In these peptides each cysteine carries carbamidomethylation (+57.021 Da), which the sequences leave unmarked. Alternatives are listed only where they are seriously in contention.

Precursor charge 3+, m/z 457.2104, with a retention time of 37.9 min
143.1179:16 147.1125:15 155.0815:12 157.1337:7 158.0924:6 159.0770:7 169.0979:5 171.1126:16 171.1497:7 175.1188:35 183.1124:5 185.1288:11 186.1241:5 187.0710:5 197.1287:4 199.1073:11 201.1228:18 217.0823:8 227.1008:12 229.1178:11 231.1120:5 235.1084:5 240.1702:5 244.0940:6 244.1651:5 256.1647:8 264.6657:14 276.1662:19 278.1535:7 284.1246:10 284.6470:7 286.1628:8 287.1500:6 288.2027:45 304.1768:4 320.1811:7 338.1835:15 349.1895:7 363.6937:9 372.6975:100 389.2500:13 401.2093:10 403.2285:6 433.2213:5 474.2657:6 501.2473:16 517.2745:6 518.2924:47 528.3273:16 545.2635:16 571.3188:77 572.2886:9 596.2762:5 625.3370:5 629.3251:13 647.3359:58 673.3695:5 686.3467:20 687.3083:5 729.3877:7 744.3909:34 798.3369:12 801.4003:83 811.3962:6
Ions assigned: y1 +R 175.1188, y2 +Y 338.1835, y3 +Y 501.2473, y4 +A 572.2886, y5 +D 687.3083, b2 +FR 304.1768, b3 +E 433.2213, b4 +Y 596.2762, b6 +SD 798.3369, y1-17 158.0924, b2-18 286.1628, b2-17 287.1500
Peptide candidates:
#1 FREYSDAYYR (0.90)
Molecular formula: C63H84N16O19
Matched intensity: 13%
Protein match: Fused malic enzyme oxidoreductase phosphotransacetylase (maeB1, Q1LIV8)
Residues: 612-621
Taxon: Cupriavidus metallidurans
Order not shown by the fragments: F1-R2
Apparently also in the isolation window: LGPEEITR/2 at m/z 457.75, with b2 171.1126, y2 276.1662, y3 389.2500, y4 518.2924, y5 647.3359, y6 744.3909

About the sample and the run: The sample analysed here came from Cupriavidus metallidurans CH34. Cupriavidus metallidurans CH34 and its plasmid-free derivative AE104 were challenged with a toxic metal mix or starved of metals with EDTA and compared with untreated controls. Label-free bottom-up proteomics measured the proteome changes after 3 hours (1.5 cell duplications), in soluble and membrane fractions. Experimental condition: medium: Tris-buffered mineral salt medium with sodium gluconate. Protease for the digest: trypsin. Spectra were recorded on Orbitrap Exploris 480 using HCD fragmentation.